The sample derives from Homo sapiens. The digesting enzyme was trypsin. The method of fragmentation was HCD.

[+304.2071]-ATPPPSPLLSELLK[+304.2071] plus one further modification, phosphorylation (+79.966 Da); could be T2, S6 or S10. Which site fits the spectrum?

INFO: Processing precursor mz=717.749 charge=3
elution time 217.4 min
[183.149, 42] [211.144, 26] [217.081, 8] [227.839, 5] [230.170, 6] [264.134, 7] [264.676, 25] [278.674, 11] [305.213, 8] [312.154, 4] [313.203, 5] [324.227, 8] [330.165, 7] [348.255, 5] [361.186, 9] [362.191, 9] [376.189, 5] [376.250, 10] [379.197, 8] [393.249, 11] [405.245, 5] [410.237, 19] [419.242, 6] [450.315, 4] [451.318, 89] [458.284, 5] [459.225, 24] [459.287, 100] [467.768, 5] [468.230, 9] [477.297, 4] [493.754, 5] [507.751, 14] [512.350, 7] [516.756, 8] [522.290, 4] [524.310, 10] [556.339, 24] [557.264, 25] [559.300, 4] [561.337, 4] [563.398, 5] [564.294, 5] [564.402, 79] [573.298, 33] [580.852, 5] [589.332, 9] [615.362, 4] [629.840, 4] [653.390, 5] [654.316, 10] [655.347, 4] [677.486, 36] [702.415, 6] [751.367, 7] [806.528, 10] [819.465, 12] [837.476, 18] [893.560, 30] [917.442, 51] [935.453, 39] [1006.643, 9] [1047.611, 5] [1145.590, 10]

The ions b2 at 557.264, b3 at 654.316 and b4 at 751.367 fit T2 and not S6. On the basis of b2 at 557.264, y5 at 893.560 and b6 at 935.453, the site that fits is T2, not S10. The modified residue is T2: [+304.2071]-AT[+79.9663]PPPSPLLSELLK[+304.2071].

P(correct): 99%
Ions assigned:
* 183.149 = int PL-CO
* 211.144 = int PL
* 217.081 = int SE
* 305.213 = intact tag
* 312.154 = int LSE-H2O
* 324.227 = int PLL
* 330.165 = int LSE
* 348.255 = a1
* 376.250 = b1
* 379.197 = int PPPS
* 451.318 = y1
* 459.287 = b2-H3PO4
* 556.339 = b3-H3PO4
* 557.264 = b2
* 564.402 = y2
* 589.332 = int PPPSPL
* 653.390 = b4-H3PO4
* 654.316 = b3
* 677.486 = y3
* 751.367 = b4
* 806.528 = y4
* 837.476 = b6-H3PO4
* 893.560 = y5
* 917.442 = b6-H2O
* 935.453 = b6
* 1006.643 = y6
* 1047.611 = b8-H3PO4
* 1145.590 = b8